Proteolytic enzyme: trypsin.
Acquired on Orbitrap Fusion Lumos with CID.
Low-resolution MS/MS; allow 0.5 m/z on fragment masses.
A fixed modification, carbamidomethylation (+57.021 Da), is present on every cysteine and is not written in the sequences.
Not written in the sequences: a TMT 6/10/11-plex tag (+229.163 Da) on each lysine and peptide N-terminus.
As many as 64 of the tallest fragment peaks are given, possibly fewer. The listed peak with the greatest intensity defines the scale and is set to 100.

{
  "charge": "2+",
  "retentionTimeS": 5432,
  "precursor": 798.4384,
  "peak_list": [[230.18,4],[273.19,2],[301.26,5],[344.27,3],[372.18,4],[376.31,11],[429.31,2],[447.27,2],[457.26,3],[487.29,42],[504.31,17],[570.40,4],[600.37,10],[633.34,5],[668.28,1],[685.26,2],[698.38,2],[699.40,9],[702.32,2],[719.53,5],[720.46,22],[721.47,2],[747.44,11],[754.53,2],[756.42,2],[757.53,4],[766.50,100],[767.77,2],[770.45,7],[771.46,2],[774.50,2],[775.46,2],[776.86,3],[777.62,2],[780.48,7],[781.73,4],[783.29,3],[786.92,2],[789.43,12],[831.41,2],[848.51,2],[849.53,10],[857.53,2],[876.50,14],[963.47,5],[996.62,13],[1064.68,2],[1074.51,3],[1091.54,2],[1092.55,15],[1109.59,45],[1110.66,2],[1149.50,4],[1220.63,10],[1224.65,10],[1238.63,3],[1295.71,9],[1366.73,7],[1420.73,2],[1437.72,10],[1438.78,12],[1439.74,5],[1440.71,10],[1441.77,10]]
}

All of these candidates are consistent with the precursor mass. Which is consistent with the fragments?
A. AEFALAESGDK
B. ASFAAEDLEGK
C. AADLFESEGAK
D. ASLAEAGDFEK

C - AADLFESEGAK.

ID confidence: 99%
Matched peaks:
mz,ion
301.26,b1
344.27,a2
372.18,b2
376.31,y1
429.31,y2-H2O
447.27,y2
487.29,b3
504.31,y3
600.37,b4
633.34,y4
719.53,a5
720.46,y5
721.47,y5 isotope
747.44,b5
789.43,precursor-H2O^2+
831.41,y6-H2O
849.53,y6
876.50,b6
963.47,b7
996.62,y7
1074.51,b8-H2O
1092.55,b8
1109.59,y8
1110.66,y8 isotope
1149.50,b9
1220.63,b10
1224.65,y9
1295.71,y10